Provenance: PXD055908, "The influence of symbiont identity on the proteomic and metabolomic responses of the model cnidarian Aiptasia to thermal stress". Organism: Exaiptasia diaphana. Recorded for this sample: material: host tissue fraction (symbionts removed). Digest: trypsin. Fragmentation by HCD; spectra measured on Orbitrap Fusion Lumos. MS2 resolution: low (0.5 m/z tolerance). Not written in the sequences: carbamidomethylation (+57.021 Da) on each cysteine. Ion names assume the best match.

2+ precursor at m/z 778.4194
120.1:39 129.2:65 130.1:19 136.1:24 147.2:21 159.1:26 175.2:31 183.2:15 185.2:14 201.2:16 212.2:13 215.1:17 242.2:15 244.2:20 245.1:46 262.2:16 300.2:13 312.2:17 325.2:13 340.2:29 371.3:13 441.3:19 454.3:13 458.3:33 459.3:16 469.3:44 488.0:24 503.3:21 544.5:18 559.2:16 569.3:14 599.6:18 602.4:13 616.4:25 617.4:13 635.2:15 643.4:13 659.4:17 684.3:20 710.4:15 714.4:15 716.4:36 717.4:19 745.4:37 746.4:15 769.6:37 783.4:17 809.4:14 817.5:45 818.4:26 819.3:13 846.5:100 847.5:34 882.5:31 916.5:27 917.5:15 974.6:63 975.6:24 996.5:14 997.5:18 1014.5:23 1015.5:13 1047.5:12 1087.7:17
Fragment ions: 175.2: y1, 503.3: y4, 616.4: y5, 745.4: y6, 846.5: y7, 974.6: y8, 488.0: y8²⁺, 1087.7: y9, 544.5: y9²⁺, 340.2: b3, 469.3: b4, 710.4: b6, 312.2: a3, 441.3: a4, 783.4: a7, 769.6: p-H2O²⁺, 617.4: y5 isotope, 746.4: y6 isotope, 847.5: y7 isotope, 975.6: y8 isotope
Matches:
#1 (pyro)-QLDELKTELSQLR | 0.99
Modifications: cyclisation to pyroglutamate on the N-terminus
Formula: C67H114N18O24
Calculated mass: 1554.8253 Da
Share of listed intensity explained: 40%
Cleavages seen: 8 of 12
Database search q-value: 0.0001
Residues whose order the peaks leave open: Q1-D3, S10-L12